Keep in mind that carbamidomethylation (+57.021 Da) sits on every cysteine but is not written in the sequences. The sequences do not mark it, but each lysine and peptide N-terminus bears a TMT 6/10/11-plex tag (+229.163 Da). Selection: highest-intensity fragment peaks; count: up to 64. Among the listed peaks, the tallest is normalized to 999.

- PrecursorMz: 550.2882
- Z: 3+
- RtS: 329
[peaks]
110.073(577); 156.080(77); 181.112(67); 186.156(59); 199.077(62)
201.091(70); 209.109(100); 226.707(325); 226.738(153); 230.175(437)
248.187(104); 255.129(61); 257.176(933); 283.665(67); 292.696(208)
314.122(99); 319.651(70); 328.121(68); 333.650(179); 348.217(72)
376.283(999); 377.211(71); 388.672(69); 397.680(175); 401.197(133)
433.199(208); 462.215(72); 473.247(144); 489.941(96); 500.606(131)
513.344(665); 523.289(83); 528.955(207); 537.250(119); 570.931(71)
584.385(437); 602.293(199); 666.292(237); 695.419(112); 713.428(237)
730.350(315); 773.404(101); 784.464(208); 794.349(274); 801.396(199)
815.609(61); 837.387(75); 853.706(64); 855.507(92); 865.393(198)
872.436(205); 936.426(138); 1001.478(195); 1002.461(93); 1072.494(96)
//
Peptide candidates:
1. M[Oxidation]CEQAAEAHK	99%
Precursor error: +19.0 ppm
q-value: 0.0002
Assigned peaks: 376.283 [y1] | 513.344 [y2] | 257.176 [y2(2+)] | 584.385 [y3] | 292.696 [y3(2+)] | 713.428 [y4] | 784.464 [y5] | 855.507 [y6] | 377.211 [b1] | 537.250 [b2] | 666.292 [b3] | 794.349 [b4] | 865.393 [b5] | 936.426 [b6] | 695.419 [y4-18] | 473.247 [b2-64] | 602.293 [b3-64] | 730.350 [b4-64] | 801.396 [b5-64] | 872.436 [b6-64] | 1001.478 [b7-64] | 837.387 [a5] | 528.955 [prec-64(3+)] | 181.112 [int AH-28] | 201.091 [int AE] | 209.109 [int AH] | 110.073 [imm. H] | 230.175 [intact tag]

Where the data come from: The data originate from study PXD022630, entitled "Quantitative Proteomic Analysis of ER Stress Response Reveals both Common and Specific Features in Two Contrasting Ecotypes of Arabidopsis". The sample derives from Arabidopsis thaliana. The sample: material: whole seedlings. Enzyme: trypsin. Tandem mass spectra were obtained on Q Exactive by means of HCD fragmentation.